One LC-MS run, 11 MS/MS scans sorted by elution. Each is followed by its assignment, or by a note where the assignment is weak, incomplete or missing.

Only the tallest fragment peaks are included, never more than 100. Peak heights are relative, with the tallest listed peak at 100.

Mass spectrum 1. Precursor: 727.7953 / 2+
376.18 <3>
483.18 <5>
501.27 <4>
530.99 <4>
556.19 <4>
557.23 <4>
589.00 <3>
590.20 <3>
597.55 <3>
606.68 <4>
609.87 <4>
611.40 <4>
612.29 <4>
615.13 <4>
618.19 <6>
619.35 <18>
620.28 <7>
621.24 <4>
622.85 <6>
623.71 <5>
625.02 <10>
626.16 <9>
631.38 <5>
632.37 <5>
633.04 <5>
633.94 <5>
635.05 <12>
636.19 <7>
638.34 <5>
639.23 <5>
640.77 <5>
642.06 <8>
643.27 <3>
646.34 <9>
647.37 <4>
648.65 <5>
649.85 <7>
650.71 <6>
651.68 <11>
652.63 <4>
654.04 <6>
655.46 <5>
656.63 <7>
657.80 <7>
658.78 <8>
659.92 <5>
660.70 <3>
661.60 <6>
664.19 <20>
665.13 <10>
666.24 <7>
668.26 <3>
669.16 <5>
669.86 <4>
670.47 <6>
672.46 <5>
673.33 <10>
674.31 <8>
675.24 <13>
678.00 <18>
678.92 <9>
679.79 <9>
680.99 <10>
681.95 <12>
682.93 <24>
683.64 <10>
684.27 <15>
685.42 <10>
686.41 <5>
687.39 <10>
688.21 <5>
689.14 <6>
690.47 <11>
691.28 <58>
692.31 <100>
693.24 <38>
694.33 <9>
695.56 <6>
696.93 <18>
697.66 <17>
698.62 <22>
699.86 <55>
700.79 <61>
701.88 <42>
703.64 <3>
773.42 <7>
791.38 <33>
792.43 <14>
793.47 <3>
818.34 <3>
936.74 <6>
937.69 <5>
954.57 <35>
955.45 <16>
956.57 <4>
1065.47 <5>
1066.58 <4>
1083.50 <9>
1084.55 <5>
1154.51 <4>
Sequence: ADGGAEYATY[+79.9663]QTK
Estimated probability: 80%
Competing matches: ADGGAEYAT[+79.9663]YQTK (confidence 10%); ADGGAEYATYQT[+79.9663]K (confidence 5%)
The doubt is over which residue is modified.
Fragment ions (top candidate): {"376.18": "y3", "483.18": "b6-H2O", "501.27": "b6", "619.35": "y4", "620.28": "y4 iso1", "635.05": "y11^2", "646.34": "b7-H2O", "647.37": "b7-H2O iso1", "664.19": "b7", "665.13": "b7 iso1", "692.31": "y12^2", "773.42": "y6-H2O", "791.38": "y6", "792.43": "y6 iso1", "818.34": "b9-H2O", "954.57": "y7", "955.45": "y7 iso1", "1065.47": "y8-H2O", "1083.50": "y8", "1084.55": "y8 iso1", "1154.51": "y9"}

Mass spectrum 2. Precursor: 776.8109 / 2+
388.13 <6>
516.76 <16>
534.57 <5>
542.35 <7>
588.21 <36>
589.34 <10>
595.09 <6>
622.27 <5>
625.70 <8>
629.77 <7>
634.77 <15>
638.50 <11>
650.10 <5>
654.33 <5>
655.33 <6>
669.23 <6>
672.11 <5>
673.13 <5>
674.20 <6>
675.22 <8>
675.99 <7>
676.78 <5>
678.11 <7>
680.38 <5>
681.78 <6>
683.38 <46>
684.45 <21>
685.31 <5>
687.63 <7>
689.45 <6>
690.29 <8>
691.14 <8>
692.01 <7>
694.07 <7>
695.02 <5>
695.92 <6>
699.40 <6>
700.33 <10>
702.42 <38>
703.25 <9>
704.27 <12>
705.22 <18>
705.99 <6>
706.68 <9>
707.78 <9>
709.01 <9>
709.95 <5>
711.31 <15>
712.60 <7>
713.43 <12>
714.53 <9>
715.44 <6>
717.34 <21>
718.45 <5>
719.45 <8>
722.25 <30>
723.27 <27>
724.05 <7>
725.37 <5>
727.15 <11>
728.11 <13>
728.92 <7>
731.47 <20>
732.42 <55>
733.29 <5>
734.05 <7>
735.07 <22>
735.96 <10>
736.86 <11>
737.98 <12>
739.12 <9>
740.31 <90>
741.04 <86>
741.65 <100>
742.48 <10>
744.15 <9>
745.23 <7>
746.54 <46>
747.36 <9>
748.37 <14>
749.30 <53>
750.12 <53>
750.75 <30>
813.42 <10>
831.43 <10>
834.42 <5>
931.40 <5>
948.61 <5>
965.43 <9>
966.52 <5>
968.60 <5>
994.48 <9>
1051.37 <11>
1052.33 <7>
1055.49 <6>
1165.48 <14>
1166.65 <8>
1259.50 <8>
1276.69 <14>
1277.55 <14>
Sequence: MQQNGYENPTY[+79.9663]K
Estimated probability: 90%
Competing matches: MQQNGYENPT[+79.9663]YK (confidence 10%)
The doubt is over which residue is modified.
Fragment ions (top candidate): {"388.13": "b3", "542.35": "b5-NH3", "588.21": "y4", "589.34": "y4 iso1", "702.42": "y5", "703.25": "y5 iso1", "704.27": "b6-H2O", "705.22": "b6-NH3", "711.31": "y11^2", "722.25": "b6", "831.43": "y6", "834.42": "b7-NH3", "965.43": "b8", "966.52": "b8 iso1", "994.48": "y7", "1051.37": "y8", "1052.33": "y8 iso1", "1165.48": "y9", "1166.65": "y9 iso1"}

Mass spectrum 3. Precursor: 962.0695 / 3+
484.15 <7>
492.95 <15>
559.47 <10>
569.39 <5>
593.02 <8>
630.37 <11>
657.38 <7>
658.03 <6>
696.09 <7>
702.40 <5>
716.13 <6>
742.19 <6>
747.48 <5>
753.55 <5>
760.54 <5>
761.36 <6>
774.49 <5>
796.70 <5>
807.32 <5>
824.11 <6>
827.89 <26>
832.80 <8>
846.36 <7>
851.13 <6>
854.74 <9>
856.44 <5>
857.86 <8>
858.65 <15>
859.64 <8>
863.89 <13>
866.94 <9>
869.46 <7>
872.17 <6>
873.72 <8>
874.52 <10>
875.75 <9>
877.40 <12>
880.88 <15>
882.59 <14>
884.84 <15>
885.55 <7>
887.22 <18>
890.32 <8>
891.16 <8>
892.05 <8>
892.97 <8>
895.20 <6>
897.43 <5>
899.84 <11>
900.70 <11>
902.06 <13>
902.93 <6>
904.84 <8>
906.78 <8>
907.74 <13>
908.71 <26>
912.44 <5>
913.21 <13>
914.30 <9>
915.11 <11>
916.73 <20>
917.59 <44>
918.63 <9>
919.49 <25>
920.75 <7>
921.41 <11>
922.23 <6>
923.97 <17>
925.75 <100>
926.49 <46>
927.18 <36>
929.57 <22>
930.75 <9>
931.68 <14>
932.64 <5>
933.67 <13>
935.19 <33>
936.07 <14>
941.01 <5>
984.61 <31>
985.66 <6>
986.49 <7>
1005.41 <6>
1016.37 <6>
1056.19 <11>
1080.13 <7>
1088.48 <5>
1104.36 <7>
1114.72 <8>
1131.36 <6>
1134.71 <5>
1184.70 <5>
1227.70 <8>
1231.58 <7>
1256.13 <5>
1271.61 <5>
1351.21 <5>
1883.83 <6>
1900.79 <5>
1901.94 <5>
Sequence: [+42.0106]-TTESGSDSES[+79.9663]KPDQEAEPQEAAGAQGR
Estimated probability: 45%
Competing matches: [+42.0106]-TTESGS[+79.9663]DSESKPDQEAEPQEAAGAQGR (confidence 20%); [+42.0106]-TTES[+79.9663]GSDSESKPDQEAEPQEAAGAQGR (confidence 10%); [+42.0106]-TTESGSDS[+79.9663]ESKPDQEAEPQEAAGAQGR (confidence 10%)
The doubt is over which residue is modified.
Fragment ions (top candidate): {"630.37": "y7", "657.38": "y13^2", "742.19": "y8-NH3", "807.32": "b8", "877.40": "b16-H2O^2", "880.88": "y25^3", "887.22": "y9", "902.06": "b17-H3PO4^2", "925.75": "y18-H3PO4^2", "929.57": "precursor-H3PO4^3", "984.61": "y10", "985.66": "y10 iso1", "1114.72": "b21-H3PO4^2", "1227.70": "b23^2", "1256.13": "y24^2", "1271.61": "y25-H3PO4^2"}

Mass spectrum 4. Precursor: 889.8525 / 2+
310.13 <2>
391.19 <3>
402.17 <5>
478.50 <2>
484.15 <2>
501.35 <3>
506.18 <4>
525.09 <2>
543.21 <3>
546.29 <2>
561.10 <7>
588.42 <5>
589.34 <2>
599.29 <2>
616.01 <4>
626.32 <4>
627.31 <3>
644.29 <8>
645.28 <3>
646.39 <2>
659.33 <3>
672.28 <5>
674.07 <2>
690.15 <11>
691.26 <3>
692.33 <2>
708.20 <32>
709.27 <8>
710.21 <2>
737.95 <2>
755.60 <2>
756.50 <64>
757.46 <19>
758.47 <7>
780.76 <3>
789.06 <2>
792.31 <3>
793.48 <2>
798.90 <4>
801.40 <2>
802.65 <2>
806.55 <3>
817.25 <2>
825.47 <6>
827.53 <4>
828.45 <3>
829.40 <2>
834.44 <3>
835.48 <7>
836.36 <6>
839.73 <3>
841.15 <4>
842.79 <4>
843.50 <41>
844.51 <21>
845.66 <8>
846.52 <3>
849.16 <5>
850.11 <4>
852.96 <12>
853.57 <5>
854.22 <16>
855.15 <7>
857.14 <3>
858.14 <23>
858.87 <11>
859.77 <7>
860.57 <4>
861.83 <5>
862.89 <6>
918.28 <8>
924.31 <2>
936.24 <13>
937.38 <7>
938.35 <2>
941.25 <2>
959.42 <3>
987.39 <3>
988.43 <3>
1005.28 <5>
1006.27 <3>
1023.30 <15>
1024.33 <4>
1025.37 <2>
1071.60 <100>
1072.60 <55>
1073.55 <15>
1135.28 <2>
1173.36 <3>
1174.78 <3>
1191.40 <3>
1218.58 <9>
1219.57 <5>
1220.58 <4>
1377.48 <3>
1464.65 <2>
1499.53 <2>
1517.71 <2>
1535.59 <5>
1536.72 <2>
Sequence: SDDY[+79.9663]M[+15.9949]PMSPASVSAPK
Estimated probability: 99%
Competing matches: none in contention
Fragment ions: {"402.17": "y4", "501.35": "y5", "543.21": "b4-H2O", "561.10": "b4", "588.42": "y6", "589.34": "y6 iso1", "659.33": "y7", "690.15": "b5-H2O", "691.26": "b5-H2O iso1", "708.20": "b5", "709.27": "b5 iso1", "756.50": "y8", "757.46": "y8 iso1", "825.47": "y9-H2O", "843.50": "y9", "844.51": "y9 iso1", "918.28": "b7-H2O", "936.24": "b7", "937.38": "b7 iso1", "1005.28": "b8-H2O", "1006.27": "b8-H2O iso1", "1023.30": "b8", "1024.33": "b8 iso1", "1071.60": "y11", "1072.60": "y11 iso1", "1173.36": "b10-H2O", "1191.40": "b10", "1218.58": "y12", "1219.57": "y12 iso1", "1377.48": "b12", "1535.59": "b14", "1536.72": "b14 iso1"}

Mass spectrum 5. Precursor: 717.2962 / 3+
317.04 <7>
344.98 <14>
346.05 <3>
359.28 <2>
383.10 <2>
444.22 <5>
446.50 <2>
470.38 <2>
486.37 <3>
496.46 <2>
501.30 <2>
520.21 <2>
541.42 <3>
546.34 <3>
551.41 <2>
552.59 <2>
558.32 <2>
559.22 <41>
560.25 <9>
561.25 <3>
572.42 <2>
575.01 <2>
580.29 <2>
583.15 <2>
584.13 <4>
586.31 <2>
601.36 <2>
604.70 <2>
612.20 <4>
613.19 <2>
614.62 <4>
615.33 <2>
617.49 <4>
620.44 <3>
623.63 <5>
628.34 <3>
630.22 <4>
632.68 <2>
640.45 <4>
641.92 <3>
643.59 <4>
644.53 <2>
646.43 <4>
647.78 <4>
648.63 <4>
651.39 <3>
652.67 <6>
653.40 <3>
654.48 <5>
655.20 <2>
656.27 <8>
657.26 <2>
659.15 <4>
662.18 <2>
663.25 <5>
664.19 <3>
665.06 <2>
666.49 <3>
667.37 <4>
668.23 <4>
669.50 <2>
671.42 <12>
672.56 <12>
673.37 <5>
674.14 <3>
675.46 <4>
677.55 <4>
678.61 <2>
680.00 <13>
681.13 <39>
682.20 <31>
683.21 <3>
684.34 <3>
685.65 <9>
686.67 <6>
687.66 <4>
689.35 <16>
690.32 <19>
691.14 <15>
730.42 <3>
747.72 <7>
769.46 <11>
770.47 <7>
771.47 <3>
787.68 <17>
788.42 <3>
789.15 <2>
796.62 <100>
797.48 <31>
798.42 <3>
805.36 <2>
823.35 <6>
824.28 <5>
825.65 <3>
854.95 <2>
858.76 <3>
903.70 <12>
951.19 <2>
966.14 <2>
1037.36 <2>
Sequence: TY[+79.9663]VDPHTY[+79.9663]EDPNQAVLK
Estimated probability: 85%
Competing matches: none in contention
Fragment ions: {"344.98": "b2", "359.28": "y3", "444.22": "b3", "558.32": "y5", "559.22": "b4", "560.25": "b4 iso1", "656.27": "b5", "657.26": "b5 iso1", "769.46": "y7", "787.68": "y13-H2O^2 or b12-H2O^2", "796.62": "y13^2", "903.70": "y15^2"}

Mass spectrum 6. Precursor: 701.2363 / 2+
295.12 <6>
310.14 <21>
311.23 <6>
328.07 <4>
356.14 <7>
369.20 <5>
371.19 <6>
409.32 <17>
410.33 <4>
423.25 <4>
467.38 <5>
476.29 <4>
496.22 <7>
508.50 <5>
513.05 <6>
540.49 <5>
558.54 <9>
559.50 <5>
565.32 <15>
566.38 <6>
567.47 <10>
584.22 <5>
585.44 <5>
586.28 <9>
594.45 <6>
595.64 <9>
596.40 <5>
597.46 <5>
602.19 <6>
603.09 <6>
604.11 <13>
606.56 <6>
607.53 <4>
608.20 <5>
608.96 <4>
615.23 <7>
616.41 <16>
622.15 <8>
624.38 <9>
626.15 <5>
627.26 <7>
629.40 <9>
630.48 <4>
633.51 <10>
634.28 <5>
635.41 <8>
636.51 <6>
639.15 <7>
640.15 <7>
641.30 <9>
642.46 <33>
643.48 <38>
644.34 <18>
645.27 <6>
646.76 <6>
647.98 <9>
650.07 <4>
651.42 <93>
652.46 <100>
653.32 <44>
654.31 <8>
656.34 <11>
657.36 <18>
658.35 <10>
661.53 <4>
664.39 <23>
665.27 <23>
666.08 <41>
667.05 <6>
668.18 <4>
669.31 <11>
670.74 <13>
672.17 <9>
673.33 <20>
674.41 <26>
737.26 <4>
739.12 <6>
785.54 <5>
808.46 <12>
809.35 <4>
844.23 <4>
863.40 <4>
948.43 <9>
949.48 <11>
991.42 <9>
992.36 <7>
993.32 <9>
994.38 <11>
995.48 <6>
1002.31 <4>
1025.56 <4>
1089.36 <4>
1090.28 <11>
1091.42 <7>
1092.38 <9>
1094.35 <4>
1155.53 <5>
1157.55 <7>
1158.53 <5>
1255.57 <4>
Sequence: not identified

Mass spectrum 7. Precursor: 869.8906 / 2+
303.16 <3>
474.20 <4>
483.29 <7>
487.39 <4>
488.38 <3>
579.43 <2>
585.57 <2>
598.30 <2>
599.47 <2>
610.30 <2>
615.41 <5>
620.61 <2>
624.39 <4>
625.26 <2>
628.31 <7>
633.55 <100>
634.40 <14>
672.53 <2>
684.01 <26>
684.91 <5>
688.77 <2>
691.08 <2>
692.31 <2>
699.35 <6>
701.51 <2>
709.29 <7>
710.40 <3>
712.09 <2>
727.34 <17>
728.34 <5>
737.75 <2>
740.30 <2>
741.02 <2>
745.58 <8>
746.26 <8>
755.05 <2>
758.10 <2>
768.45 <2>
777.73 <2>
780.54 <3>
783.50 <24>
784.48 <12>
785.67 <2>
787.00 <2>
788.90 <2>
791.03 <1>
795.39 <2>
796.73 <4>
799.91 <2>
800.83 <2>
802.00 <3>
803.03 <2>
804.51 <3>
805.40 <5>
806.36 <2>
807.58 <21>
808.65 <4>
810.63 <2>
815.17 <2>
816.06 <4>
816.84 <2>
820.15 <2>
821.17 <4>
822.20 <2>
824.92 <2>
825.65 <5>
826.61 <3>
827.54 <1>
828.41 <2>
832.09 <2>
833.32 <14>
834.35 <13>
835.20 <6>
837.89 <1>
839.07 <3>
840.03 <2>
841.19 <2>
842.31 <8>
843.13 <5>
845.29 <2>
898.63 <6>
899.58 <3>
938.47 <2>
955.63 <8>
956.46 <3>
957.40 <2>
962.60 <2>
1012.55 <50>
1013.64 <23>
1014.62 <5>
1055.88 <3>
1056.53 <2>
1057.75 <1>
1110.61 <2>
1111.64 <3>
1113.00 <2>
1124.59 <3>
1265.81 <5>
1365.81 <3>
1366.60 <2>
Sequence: [+42.0106]-SY[+79.9663]TPGVGGDPAQLAQR
Estimated probability: 98%
Competing matches: none in contention
Fragment ions: {"303.16": "y2", "474.20": "b3", "487.39": "y4", "610.30": "b5-H2O", "615.41": "y5", "628.31": "b5", "633.55": "y13^2", "684.01": "y14^2", "699.35": "a6", "709.29": "b6-H2O", "710.40": "b6-H2O iso1", "727.34": "b6", "728.34": "b6 iso1", "783.50": "y7", "898.63": "y8", "899.58": "y8 iso1", "938.47": "b9-H2O", "955.63": "y9", "956.46": "b9", "1012.55": "y10", "1013.64": "y10 iso1", "1111.64": "y11", "1124.59": "b11", "1265.81": "y13", "1365.81": "b13"}

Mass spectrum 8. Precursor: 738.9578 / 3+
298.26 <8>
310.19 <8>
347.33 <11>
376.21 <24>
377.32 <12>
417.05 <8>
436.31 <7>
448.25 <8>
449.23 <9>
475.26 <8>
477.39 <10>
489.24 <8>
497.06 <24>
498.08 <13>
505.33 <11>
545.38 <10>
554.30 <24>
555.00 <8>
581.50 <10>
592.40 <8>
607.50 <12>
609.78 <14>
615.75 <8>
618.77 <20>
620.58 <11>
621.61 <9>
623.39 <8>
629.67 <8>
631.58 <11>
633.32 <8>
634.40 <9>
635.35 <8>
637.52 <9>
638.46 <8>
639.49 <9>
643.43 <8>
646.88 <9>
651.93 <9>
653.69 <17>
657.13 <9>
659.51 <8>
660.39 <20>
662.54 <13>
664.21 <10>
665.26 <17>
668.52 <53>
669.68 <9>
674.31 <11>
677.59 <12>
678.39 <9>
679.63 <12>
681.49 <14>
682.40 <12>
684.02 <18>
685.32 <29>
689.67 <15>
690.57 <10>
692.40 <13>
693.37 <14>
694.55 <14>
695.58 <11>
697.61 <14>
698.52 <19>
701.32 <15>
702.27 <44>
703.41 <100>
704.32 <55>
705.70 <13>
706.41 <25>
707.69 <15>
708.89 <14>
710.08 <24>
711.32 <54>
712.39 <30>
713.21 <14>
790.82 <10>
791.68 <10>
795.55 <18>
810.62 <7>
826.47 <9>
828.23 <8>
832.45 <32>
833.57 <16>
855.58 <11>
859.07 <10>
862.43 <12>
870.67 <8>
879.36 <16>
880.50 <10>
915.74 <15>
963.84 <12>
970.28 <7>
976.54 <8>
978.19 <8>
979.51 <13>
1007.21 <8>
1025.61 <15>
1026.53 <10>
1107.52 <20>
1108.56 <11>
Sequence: DSSSQENMVEDC[+58.0055]LY[+79.9663]ETVK
Estimated probability: 70%
Competing matches: DSSSQENMVEDC[+58.0055]LYET[+79.9663]VK (confidence 20%)
The doubt is over which residue is modified.
Fragment ions (top candidate): {"347.33": "y3", "417.05": "y6^2", "505.33": "b5", "554.30": "b10^2", "634.40": "b6", "668.52": "y10^2", "692.40": "b12^2", "702.27": "y5-NH3", "832.45": "y6", "833.57": "y6 iso1", "879.36": "b8", "880.50": "b8 iso1", "1007.21": "y16^2", "1107.52": "b10"}

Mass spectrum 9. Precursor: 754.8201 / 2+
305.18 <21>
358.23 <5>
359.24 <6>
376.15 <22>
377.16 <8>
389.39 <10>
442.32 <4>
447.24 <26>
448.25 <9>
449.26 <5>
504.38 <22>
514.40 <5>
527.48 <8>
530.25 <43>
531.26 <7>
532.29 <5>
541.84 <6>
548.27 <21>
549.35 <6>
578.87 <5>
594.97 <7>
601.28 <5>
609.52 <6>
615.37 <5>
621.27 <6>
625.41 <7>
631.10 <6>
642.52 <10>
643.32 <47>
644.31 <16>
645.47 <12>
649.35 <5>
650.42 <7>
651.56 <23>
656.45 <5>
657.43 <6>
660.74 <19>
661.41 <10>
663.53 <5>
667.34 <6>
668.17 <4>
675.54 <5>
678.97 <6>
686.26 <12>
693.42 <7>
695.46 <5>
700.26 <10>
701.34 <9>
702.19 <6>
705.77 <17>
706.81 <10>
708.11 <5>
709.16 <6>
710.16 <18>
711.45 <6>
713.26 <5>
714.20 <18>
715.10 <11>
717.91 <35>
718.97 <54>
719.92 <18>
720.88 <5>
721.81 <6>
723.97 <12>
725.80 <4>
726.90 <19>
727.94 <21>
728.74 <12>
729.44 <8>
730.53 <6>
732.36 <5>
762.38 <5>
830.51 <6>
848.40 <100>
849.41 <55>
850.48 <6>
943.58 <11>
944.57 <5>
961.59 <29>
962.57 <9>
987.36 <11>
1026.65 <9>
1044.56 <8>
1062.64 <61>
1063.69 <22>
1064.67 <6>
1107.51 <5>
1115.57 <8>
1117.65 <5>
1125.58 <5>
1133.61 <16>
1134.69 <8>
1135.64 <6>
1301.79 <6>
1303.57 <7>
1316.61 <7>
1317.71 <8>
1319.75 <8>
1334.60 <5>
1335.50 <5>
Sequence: [+42.0106]-M[+15.9949]DAATLTY[+79.9663]DTLR
Estimated probability: 90%
Competing matches: [+42.0106]-M[+15.9949]DAATLT[+79.9663]YDTLR (confidence 10%)
The doubt is over which residue is modified.
Fragment ions (top candidate): {"305.18": "b2", "358.23": "b3-H2O", "376.15": "b3", "377.16": "b3 iso1", "389.39": "y3", "447.24": "b4", "448.25": "b4 iso1", "504.38": "y4", "530.25": "b5-H2O", "548.27": "b5", "549.35": "b5 iso1", "643.32": "b6-H2O", "644.31": "b6-H2O iso1", "651.56": "y11-H2O^2", "661.41": "b6", "729.44": "y5-H2O", "762.38": "b7", "830.51": "y6-H2O", "848.40": "y6", "849.41": "y6 iso1", "961.59": "y7", "962.57": "y7 iso1", "987.36": "b8-H2O", "1044.56": "y8-H2O", "1062.64": "y8", "1063.69": "y8 iso1", "1115.57": "y9-H2O", "1133.61": "y9", "1134.69": "y9 iso1", "1316.61": "b11-H2O", "1319.75": "y11", "1334.60": "b11", "1335.50": "b11 iso1"}

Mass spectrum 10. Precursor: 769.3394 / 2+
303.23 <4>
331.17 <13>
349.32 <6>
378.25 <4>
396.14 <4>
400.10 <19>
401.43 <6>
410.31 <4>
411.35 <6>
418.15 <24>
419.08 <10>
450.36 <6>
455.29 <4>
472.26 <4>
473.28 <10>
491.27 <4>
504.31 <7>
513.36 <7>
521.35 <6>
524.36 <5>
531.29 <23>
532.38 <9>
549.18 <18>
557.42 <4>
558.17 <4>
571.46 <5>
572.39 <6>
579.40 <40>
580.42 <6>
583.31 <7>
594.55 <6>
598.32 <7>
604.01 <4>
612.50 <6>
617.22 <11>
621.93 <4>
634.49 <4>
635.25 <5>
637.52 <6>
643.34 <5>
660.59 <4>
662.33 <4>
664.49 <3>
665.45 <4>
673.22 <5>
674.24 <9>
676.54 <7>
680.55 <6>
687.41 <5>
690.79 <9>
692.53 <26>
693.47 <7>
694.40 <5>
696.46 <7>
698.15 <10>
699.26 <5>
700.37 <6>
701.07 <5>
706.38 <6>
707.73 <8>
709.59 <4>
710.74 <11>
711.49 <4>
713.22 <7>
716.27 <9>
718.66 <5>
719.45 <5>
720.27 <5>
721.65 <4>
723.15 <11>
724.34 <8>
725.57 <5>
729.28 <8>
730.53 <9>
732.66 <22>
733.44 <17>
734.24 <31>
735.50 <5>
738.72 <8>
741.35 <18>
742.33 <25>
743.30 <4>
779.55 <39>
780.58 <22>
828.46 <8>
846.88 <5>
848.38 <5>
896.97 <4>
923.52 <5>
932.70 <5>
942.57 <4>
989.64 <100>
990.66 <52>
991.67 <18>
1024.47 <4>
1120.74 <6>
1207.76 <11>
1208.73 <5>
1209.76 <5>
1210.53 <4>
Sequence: SY[+79.9663]SMPISIEFQR
Estimated probability: 95%
Competing matches: none in contention
Fragment ions: {"331.17": "b2", "400.10": "b3-H2O", "418.15": "b3", "450.36": "y3", "531.29": "b4-H2O", "532.38": "b4-H2O iso1", "549.18": "b4", "579.40": "y4", "580.42": "y4 iso1", "692.53": "y5", "693.47": "y5 iso1", "741.35": "b6-H2O", "779.55": "y6", "780.58": "y6 iso1", "828.46": "b7-H2O", "989.64": "y8", "990.66": "y8 iso1", "1120.74": "y9", "1207.76": "y10", "1208.73": "y10 iso1"}

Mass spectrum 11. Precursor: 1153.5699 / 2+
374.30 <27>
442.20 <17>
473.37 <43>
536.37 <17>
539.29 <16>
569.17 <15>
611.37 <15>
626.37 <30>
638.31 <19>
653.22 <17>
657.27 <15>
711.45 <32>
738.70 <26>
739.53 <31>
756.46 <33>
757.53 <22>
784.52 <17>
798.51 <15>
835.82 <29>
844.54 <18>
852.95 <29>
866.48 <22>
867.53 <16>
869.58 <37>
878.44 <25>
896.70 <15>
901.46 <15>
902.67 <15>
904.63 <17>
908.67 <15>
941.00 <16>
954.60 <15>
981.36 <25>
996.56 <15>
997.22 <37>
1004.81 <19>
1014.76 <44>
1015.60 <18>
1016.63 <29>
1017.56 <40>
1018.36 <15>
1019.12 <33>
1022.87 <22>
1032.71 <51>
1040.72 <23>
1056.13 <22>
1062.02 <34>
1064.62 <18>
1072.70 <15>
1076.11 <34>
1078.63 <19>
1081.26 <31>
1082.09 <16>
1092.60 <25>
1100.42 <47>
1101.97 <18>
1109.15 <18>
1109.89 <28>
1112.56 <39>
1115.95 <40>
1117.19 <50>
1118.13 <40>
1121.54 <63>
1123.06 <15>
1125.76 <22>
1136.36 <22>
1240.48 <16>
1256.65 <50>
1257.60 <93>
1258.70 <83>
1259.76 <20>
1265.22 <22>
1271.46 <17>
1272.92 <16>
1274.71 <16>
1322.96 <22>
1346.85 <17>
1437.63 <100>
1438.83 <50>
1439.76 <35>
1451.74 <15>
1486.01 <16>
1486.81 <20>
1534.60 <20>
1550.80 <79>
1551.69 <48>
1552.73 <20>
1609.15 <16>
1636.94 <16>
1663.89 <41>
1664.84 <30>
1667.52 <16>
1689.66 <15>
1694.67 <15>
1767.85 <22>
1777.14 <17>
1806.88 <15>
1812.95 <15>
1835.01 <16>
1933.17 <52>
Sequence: LINSSQLLYQEY[+79.9663]SDVVLNK
Estimated probability: 80%
Competing matches: LINSSQLLYQEYS[+79.9663]DVVLNK (confidence 20%)
The doubt is over which residue is modified.
Fragment ions (top candidate): {"374.30": "y3", "473.37": "y4", "626.37": "b6-NH3", "739.53": "b7-NH3", "756.46": "b7", "869.58": "b8", "896.70": "y14^2", "1017.56": "y8", "1018.36": "y8 iso1", "1032.71": "b9", "1040.72": "y17^2", "1274.71": "y10", "1437.63": "y11", "1438.83": "y11 iso1", "1550.80": "y12", "1551.69": "y12 iso1", "1663.89": "y13", "1664.84": "y13 iso1"}

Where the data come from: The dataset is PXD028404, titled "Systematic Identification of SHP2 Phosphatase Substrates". Source organism: Homo sapiens. For digestion, trypsin was used. Measured on LTQ Orbitrap Velos (CID). Fragment m/z values are accurate only to about 0.5.